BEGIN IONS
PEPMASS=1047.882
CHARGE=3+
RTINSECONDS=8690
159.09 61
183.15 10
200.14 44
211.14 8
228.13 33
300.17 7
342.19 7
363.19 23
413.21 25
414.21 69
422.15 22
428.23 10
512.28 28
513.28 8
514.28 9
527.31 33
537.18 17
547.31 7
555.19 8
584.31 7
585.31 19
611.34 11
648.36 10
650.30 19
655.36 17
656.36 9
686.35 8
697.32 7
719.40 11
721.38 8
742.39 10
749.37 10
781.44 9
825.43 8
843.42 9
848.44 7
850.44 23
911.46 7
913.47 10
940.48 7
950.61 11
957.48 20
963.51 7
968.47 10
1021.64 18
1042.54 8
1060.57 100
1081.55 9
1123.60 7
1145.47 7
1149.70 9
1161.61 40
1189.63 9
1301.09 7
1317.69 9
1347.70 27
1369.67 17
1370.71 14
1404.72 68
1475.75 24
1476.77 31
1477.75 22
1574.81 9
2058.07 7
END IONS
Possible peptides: {"NIWLQSTNPLSDVVVAGWTPIMATAITDK": "secure, 99%"}
Modifications: none
Chemical formula: C142H225N35O43S
Matched intensity: 68%
Bond coverage: 20 of 28
Protein: Fibrinogen C-terminal domain-containing protein (Bd2579, Q6MK34)
Organism: Bdellovibrio bacteriovorus
Precursor neutral mass: 3140.624 Da
Order not shown by the fragments: N1-I2, P9-D12, A25-I26, T27-K29
Fragment ions: 363.19 -> y3 +TDK, 547.31 -> y5 +AI, 648.36 -> y6 +T, 719.40 -> y7 +A, 850.44 -> y8 +M, 963.51 -> y9 +I, 1060.57 -> y10 +P, 1161.61 -> y11 +T, 1347.70 -> y12 +W, 1404.72 -> y13 +G, 1475.75 -> y14 +A, 1574.81 -> y15 +V, 228.13 -> b2 +NI, 414.21 -> b3 +W, 527.31 -> b4 +L, 655.36 -> b5 +Q, 742.39 -> b6 +S, 843.42 -> b7 +T, 957.48 -> b8 +N, 1369.67 -> b12, 1042.54 -> y10-H2O, 825.43 -> b7-H2O, 200.14 -> a2, 183.15 -> int PL-CO, 211.14 -> int PL, 300.17 -> int IW, 342.19 -> int PIM, 413.21 -> int PLSD, 428.23 -> int WLQ, 585.31 -> int PIMATA, 611.34 -> int PLSDVV, 159.09 -> Imm-W

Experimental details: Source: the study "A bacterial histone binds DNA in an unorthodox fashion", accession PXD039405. The sample: organism: Bdellovibrio bacteriovorus; material: cells; extract: whole cell extract; method: Q Exactive, HCD, 120 min gradient. Digestion of the proteins employed trypsin. How were the ions fragmented? By HCD.